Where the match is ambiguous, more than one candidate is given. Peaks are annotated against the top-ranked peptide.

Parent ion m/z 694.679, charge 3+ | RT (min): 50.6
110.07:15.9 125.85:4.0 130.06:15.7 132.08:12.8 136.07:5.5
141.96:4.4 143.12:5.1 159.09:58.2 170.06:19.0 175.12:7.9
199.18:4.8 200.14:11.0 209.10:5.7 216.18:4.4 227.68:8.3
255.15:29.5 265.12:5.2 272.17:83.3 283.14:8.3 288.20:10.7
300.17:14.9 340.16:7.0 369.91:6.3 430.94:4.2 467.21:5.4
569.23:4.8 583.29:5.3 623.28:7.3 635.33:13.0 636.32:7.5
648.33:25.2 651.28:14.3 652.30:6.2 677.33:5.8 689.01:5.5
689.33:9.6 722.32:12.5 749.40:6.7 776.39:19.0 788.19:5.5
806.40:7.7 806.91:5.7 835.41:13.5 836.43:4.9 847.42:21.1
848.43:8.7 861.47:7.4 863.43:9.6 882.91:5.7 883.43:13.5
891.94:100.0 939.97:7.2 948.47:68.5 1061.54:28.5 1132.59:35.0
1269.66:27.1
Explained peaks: y1 at 175.12; y2 at 288.20; y6 at 648.33; y7 at 776.39; y8 at 847.42; y9 at 948.47; y10 at 1061.54; y11 at 1132.59; y12 at 1269.66; y12 2+ at 635.33; y15 2+ at 806.40; y16 2+ at 863.43; y17 2+ at 891.94; b2 at 300.17; y17-NH3 2+ at 883.43; y18-NH3 2+ at 939.97; b5-NH3 at 569.23; b8-NH3 2+ at 467.21; a2 at 272.17; prec-NH3 3+ at 689.01; int HA at 209.10; Imm-H at 110.07; Imm-W at 159.09
Matches: {"WLGNDNIHALTAQGSSELR": 0.99}
Elemental formula: C89H140N28O30
Monoisotopic mass: 2081.0290 Da
Matched intensity: 68%
Source protein: Ficolin-1 (FCN1, O00602)
Location: 187-205
Organism: Homo sapiens
Residues the ladder does not order: W1-L2, D5-I7, G14-E17

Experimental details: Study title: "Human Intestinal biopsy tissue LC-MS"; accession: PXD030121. Sample species: Homo sapiens. The sample: material: colon biopsy tissue; clinical group: severe ulcerative colitis; treatment: none (no infliximab history). Digestion: trypsin. Instrument: Orbitrap Exploris 480; fragmentation: HCD.